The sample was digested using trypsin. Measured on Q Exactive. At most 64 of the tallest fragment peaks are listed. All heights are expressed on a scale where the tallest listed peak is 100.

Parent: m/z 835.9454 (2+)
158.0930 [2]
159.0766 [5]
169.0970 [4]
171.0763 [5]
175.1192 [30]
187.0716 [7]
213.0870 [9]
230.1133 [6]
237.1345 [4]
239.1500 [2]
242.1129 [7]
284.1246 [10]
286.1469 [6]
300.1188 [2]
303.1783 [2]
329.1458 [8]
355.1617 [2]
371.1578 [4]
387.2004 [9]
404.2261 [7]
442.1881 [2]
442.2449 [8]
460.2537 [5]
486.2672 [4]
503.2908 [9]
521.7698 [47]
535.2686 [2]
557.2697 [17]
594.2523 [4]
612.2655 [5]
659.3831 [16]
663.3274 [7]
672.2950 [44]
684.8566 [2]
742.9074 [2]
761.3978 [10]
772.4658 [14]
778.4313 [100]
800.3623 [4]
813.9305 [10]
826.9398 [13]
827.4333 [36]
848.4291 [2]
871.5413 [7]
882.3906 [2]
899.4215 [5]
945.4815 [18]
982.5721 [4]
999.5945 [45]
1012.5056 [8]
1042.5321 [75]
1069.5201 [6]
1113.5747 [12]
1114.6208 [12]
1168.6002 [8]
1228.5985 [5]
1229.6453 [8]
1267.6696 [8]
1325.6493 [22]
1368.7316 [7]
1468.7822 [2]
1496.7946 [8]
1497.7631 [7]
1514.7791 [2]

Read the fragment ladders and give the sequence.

The neutral mass is 1669.876 Da for the 2+ precursor at m/z 835.9454.

The y series goes from the C-terminus, and its starting value is water plus a proton (19.018):
y1 175.1192: +156.1014 = R
y2 303.1783: +128.0591 = Q
y3 404.2261: +101.0478 = T
y4 503.2908: +99.0647 = V
y ion 659.3831: +156.0923 = a gap that may be R, or G + V (this step gives no order)
y ion 772.4658: +113.0827 = L/I
y ion 871.5413: +99.0755 = V
y ion 999.5945: +128.0532 = Q
y ion 1114.6208: +115.0263 = D
y ion 1229.6453: +115.0245 = D
From: last y ion; to: whole peptide (MH+); difference: 441.24 = a gap that this step does not resolve

b ladder (N-terminus first), start = proton (1.007):
b ion 187.0716: +186.0643 = a gap that may be W, or A + D, or E + G (this step gives no order)
b ion 442.2449: +255.1733 = a gap that may be R + V (this step gives no order)
b ion 557.2697: +115.0248 = D
b ion 672.2950: +115.0253 = D
b ion 800.3623: +128.0673 = Q
b ion 899.4215: +99.0592 = V
b ion 1012.5056: +113.0841 = L/I
b ion 1069.5201: +57.0145 = G
b ion 1168.6002: +99.0801 = V
b ion 1267.6696: +99.0694 = V
b ion 1368.7316: +101.0620 = T
b ion 1496.7946: +128.0630 = Q
Last b -> MH+ - H2O (whole peptide): 156.08 = R

Together the steps give [186.0643][255.1733]DDQVLGVVTQR, with each open stretch written as its mass. L = Leu or Ile.

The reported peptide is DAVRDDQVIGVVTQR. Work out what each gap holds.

DA weighs 186.064, for the gap of 186.0643.
VR weighs 255.170, for the gap of 255.1733.
Peptide mass: 1669.875 Da (calculated).

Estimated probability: 0.99
Matched peaks: y1-NH3 (158.0930) | a2 (159.0766) | y1 (175.1192) | b2 (187.0716) | int. TQ (230.1133) | y2-NH3 (286.1469) | y2 (303.1783) | y3-NH3 (387.2004) | y3 (404.2261) | b4 (442.2449) | y4-NH3 (486.2672) | y4 (503.2908) | b10^2+ (535.2686) | b5 (557.2697) | y6 (659.3831) | b6 (672.2950) | b13^2+ (684.8566) | y13^2+ (742.9074) | y7 (772.4658) | y14^2+ (778.4313) | b7 (800.3623) | parent-H2O^2+ (826.9398) | parent-NH3^2+ (827.4333) | y8 (871.5413) | b8-NH3 (882.3906) | b8 (899.4215) | y9-NH3 (982.5721) | y9 (999.5945) | b9 (1012.5056) | b10 (1069.5201) | y10 (1114.6208) | b11 (1168.6002) | y11 (1229.6453) | b12 (1267.6696) | b13 (1368.7316) | a14 (1468.7822) | b14 (1496.7946)
Probable second peptide in the scan: ASTSPDAPPSPAAFAER [z=2] - y7 (761.3978) | y8 (848.4291) | y9 (945.4815) | y10 (1042.5321) | y11 (1113.5747) | y12 (1228.5985) | y13 (1325.6493)